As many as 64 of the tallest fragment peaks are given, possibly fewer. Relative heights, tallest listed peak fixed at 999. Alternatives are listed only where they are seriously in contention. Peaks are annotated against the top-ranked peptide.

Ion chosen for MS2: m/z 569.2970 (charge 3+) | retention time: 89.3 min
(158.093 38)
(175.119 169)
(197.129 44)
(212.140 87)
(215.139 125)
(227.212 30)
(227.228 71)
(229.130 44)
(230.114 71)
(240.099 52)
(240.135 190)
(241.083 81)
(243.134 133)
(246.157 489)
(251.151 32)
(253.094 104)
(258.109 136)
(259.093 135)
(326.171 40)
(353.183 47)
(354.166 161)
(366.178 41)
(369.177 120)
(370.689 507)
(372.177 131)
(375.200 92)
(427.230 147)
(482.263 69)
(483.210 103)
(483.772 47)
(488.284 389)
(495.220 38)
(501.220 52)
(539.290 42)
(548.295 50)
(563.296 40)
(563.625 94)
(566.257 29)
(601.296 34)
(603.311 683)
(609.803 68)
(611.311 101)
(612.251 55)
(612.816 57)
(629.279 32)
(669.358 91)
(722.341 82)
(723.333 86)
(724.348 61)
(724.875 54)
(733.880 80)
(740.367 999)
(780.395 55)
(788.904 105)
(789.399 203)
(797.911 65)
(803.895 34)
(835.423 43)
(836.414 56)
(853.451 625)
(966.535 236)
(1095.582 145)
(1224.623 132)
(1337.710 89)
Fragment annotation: 175.119 [y1 +R], 246.157 [y2 +A], 375.200 [y3 +E], 488.284 [y4 +L], 603.311 [y5 +D], 740.367 [y6 +H], 370.689 [y6^2+], 853.451 [y7 +L], 427.230 [y7^2+], 966.535 [y8 +I], 483.772 [y8^2+], 1095.582 [y9 +E], 548.295 [y9^2+], 1224.623 [y10 +E], 612.816 [y10^2+], 1337.710 [y11 +L], 669.358 [y11^2+], 733.880 [y12^2+ +E], 789.399 [y13^2+ +Q(-17.03)], 240.135 [b2 +KQ(-17.03)], 369.177 [b3 +E], 482.263 [b4 +L], 611.311 [b5 +E], 609.803 [b10^2+], 158.093 [y1-NH3], 229.130 [y2-NH3], 539.290 [y9-H2O^2+], 724.875 [y12-H2O^2+], 780.395 [y13-H2O^2+], 722.341 [b6-H2O], 835.423 [b7-H2O], 601.296 [b10-NH3^2+], 212.140 [a2], 563.296 [precursor-H2O^3+], 563.625 [precursor-NH3^3+], 215.139 [internal EL-CO], 241.083 [internal Q(-17.03)E], 243.134 [internal EL], 251.151 [internal LH], 253.094 [internal HD], 259.093 [internal EE], 354.166 [internal Q(-17.03)EL], 366.178 [internal LHD], 372.177 [internal ELE], 483.210 [internal Q(-17.03)ELE], 495.220 [internal HDLE], 501.220 [internal ELEE]
Leading candidate: KQ(-17.03)ELEEILHDLEAR
ID confidence: 0.65
Neutral mass: 1704.869 Da

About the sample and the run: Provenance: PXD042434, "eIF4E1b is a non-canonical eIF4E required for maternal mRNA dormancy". Species: Danio rerio. Proteins were digested with trypsin. How were the ions fragmented? By HCD.